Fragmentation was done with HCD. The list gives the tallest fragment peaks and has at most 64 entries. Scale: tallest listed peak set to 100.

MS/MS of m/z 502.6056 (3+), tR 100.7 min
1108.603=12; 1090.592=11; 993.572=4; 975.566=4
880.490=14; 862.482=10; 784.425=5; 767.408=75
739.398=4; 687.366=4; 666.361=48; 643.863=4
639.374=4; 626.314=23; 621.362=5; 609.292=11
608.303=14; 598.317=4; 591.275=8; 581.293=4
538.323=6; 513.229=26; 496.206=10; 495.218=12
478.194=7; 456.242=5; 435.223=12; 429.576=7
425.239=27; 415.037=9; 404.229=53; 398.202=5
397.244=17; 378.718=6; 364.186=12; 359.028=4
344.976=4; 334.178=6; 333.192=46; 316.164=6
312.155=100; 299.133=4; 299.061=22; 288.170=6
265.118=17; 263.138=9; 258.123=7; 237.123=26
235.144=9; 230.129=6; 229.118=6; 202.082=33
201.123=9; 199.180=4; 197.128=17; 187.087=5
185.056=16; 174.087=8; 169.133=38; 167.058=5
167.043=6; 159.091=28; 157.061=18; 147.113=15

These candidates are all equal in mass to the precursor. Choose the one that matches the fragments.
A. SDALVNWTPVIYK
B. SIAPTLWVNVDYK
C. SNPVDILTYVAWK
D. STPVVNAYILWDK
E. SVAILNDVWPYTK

Option C.

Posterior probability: 0.99
Labelled peaks: 147.113 = y(1), 159.091 = W immonium, 169.133 = internal PV-28, 174.087 = a(2), 185.056 = b(2)-17, 197.128 = internal PV, 201.123 = internal DI-28, 202.082 = b(2), 229.118 = internal DI, 230.129 = internal AW-28, 235.144 = internal YV-28, 237.123 = internal TY-28, 258.123 = internal AW, 263.138 = internal YV, 265.118 = internal TY, 299.133 = b(3), 312.155 = internal PVD, 316.164 = y(2)-17, 333.192 = y(2), 334.178 = internal YVA, 364.186 = internal TYV, 398.202 = b(4), 404.229 = y(3), 425.239 = internal PVDI, 435.223 = internal TYVA, 495.218 = b(5)-18, 496.206 = b(5)-17, 513.229 = b(5), 538.323 = internal PVDIL, 598.317 = a(6), 608.303 = b(6)-18, 609.292 = b(6)-17, 626.314 = b(6), 639.374 = internal PVDILT, 643.863 = y(11)-18^2, 666.361 = y(5), 739.398 = b(7), 767.408 = y(6), 862.482 = y(7)-18, 880.490 = y(7), 975.566 = y(8)-18, 993.572 = y(8), 1090.592 = y(9)-18, 1108.603 = y(9)